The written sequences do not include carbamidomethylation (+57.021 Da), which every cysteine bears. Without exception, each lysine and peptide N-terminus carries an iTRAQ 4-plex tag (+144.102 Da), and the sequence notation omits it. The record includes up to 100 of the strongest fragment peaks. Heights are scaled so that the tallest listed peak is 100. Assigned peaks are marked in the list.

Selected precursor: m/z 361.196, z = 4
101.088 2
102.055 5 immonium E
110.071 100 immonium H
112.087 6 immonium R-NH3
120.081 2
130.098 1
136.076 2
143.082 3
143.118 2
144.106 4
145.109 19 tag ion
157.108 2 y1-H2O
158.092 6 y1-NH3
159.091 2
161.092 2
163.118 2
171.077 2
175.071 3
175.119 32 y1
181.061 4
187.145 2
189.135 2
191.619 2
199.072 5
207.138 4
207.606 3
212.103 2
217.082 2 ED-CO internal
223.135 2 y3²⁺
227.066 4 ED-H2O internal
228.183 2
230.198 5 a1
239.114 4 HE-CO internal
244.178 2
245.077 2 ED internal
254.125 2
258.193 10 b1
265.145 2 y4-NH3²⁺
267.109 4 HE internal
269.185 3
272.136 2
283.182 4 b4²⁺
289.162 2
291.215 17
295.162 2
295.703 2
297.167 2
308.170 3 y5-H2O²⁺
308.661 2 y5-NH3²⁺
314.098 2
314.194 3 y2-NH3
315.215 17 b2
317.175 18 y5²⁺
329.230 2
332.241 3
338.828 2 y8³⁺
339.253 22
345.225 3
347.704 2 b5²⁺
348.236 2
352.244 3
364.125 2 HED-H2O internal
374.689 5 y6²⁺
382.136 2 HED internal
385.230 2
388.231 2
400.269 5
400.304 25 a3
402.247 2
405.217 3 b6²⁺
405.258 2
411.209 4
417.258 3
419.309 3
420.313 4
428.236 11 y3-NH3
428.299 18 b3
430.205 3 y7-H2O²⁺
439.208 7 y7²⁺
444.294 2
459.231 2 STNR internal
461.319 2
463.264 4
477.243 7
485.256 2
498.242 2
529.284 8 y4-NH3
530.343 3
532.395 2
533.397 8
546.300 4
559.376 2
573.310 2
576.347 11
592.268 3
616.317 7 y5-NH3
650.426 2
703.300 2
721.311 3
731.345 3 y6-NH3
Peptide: LGIHEDSTNRR - 99%
Modified residues: only the fixed ones
Explained intensity: 63%
Species: Mus musculus
Precursor neutral mass: 1440.755 Da

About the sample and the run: The sample analysed here came from Mus musculus. Sample conditions: material: sperm; itraq mix: Cmtm4 knockout and wild type. Enzyme: trypsin. Spectra were acquired on Q Exactive.